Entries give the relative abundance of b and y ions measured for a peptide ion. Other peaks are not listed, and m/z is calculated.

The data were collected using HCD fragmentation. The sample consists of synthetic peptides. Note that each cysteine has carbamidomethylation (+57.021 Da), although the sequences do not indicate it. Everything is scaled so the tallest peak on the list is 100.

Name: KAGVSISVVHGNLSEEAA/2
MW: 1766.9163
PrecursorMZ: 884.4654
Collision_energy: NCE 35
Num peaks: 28
161.092 15 y2
200.139 27 b2
257.161 19 b3
290.135 4 y3
356.229 35 b4
443.261 22 b5
489.790 29 b10++
506.209 3 y5
518.301 33 b11++
556.345 20 b6
575.322 100 b12++
631.864 32 b13++
643.377 13 b7
663.338 4 y13++
675.380 15 b14++
739.902 15 b15++
742.446 22 b8
804.423 25 b16++
839.942 8 b17++
841.514 45 b9
927.417 31 y9
978.573 19 b10
1026.485 6 y10
1035.595 7 b11
1125.553 4 y11
1149.637 7 b12
1212.585 15 y12
1262.722 7 b13

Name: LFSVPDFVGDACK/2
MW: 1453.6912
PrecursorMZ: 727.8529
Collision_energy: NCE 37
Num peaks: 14
147.113 10 y1
261.160 100 b2
307.143 38 y2
348.192 55 b3
378.181 46 y3
493.208 19 y4
504.726 8 y9++
550.229 80 y5
649.297 31 y6
796.366 39 y7
911.393 16 y8
1008.445 94 y9
1107.514 3 y10
1194.546 6 y11

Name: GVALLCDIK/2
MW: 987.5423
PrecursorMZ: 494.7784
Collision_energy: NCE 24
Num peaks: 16
147.113 11 y1
157.097 46 b2
228.134 40 b3
260.197 15 y2
324.673 2 y5++
341.218 12 b4
375.224 3 y3
381.215 5 y6++
416.733 23 y7++
454.302 5 b5
535.254 28 y4
614.333 1 b6
648.339 67 y5
761.423 46 y6
832.460 100 y7
842.444 3 b8

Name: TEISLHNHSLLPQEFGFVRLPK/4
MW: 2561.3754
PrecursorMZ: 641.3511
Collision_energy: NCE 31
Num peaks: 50
147.113 6 y1
231.098 98 b2
244.166 17 y2
344.182 6 b3
357.250 3 y3
380.247 4 y6++
408.758 7 y7++
431.214 3 b4
439.915 10 y11+++
448.242 1 b12+++
466.733 6 b8++
477.610 1 y12+++
482.292 20 y8++
490.928 1 b13+++
510.249 15 b9++
513.351 7 y4
544.298 1 b5
546.814 5 y9++
566.791 15 b10++
590.002 2 y15+++
610.843 2 y10++
612.419 11 y5
623.333 25 b11++
628.016 2 y16+++
659.369 100 y11++
671.859 3 b12++
673.702 12 y17+++
681.357 2 b6
711.397 9 y18+++
715.911 14 y12++
735.889 7 b13++
736.052 2 b19+++
740.408 44 y19+++
759.488 9 y6
778.102 65 y20+++
795.400 2 b7
800.410 7 b14++
815.969 7 y14++
816.509 43 y7
821.117 7 y21+++
884.499 7 y15++
941.520 4 y16++
963.577 19 y8
1010.050 2 y17++
1092.620 12 y9
1110.108 2 y19++
1132.575 2 b10
1220.679 3 y10
1245.659 8 b11
1317.731 9 y11